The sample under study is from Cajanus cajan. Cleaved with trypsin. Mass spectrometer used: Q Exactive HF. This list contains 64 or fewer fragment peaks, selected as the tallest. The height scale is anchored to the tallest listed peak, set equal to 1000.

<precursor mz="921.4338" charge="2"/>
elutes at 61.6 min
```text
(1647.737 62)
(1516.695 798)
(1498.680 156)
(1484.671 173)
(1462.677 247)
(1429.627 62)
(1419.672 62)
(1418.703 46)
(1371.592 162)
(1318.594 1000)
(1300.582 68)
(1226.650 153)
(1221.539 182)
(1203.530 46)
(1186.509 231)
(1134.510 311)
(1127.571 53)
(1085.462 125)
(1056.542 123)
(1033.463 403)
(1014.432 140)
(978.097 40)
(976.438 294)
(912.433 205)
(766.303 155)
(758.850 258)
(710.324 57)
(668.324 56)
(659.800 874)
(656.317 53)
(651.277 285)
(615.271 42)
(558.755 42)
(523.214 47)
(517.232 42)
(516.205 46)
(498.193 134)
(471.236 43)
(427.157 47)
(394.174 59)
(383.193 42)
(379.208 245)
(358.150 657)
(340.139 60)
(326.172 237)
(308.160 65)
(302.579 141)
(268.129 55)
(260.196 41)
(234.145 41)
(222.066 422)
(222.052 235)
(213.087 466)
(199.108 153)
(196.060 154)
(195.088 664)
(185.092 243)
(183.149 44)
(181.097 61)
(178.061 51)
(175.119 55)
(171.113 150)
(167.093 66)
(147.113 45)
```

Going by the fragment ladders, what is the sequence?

Precursor record: m/z 921.4338 | charge 2+ | neutral mass 1840.853 Da.

Reading from the C-terminal end, the y series starts at water plus a proton (19.018):
y1 147.113: +128.095 = K
y2 234.145: +87.032 = S
y3 394.174: +160.029 = C(+57.02)
y4 523.214: +129.040 = E
y5 651.277: +128.063 = Q
y6 766.303: +115.026 = D
y8 976.438: +210.135 = tentatively L/I + P, order unknown
y9 1033.463: +57.025 = G
y10 1134.510: +101.047 = T
y11 1221.539: +87.029 = S
y12 1318.594: +97.055 = P
y14 1516.695: +198.101 = tentatively P + T, order unknown
What is left from the last y ion to MH+: 325.17 = an unassigned stretch

b series read N-terminus first; origin at a proton (1.007):
b2 213.087: +212.080 = tentatively D + P, order unknown
b3 326.172: +113.085 = L/I

So far the sequence reads <gap 212.080>L<gap 198.101>PSTG<gap 210.135>DQEC[Carbamidomethyl]SK, with masses in place of the unread parts. Leu and Ile weigh the same, so both are written L.

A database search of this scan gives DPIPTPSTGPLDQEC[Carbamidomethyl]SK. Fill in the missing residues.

The gap of 212.080 is DP, calculated 212.080.
The gap of 198.101 is PT, calculated 198.100.
The gap of 210.135 is PL, calculated 210.137.
Total: 1840.851 Da calculated, 1840.853 Da from the precursor.

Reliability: 99%
Peaks accounted for:
147.113: y1
171.113: PT-CO internal
181.097: PT-H2O internal
185.092: a2
199.108: PT internal
213.087: b2
234.145: y2
308.160: b3-H2O
326.172: b3
383.193: PTPS internal
394.174: y3
517.232: y9++
523.214: y4
558.755: y10-H2O++
651.277: y5
659.800: y12++
710.324: y13++
758.850: y14++
766.303: y6
912.433: prec-H2O++
976.438: y8
1033.463: y9
1134.510: y10
1203.530: y11-H2O
1221.539: y11
1300.582: y12-H2O
1318.594: y12
1498.680: y14-H2O
1516.695: y14